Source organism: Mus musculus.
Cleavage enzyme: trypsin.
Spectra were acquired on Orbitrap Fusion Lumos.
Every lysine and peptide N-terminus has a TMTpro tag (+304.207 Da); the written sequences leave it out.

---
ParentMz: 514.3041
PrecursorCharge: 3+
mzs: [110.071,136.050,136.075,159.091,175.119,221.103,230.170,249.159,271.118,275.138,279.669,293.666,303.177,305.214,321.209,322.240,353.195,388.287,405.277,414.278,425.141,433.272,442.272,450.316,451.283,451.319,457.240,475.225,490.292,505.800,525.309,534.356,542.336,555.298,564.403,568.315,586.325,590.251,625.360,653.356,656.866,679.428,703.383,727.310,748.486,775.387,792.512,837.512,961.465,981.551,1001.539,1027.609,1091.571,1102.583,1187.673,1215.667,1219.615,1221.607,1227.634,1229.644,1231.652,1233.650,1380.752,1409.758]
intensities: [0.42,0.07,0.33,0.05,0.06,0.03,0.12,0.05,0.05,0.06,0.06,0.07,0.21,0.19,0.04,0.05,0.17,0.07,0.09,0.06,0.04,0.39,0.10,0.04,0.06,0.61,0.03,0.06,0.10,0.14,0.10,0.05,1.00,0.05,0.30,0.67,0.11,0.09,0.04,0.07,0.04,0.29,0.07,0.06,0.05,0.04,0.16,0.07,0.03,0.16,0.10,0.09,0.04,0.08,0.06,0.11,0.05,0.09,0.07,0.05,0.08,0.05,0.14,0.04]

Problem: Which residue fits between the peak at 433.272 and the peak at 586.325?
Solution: Spacing 153.053 -> histidine (H) with oxidation, residue mass 153.054.

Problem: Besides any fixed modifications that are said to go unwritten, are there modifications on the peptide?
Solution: Yes. To report: oxidation on H2.

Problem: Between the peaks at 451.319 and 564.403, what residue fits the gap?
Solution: The interval measures 113.084 and matches leucine or isoleucine (L/I), residue mass 113.084.

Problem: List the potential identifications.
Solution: QH(ox)YIDLK (90%)

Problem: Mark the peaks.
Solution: 568.315 is b2-18; 451.319 is y1; 110.071 is immonium H; 433.272 is b1; 136.075 is immonium Y; 564.403 is y2; 679.428 is y3; 305.214 is intact tag; 792.512 is y4; 586.325 is b2; 405.277 is a1; 293.666 is b2^2+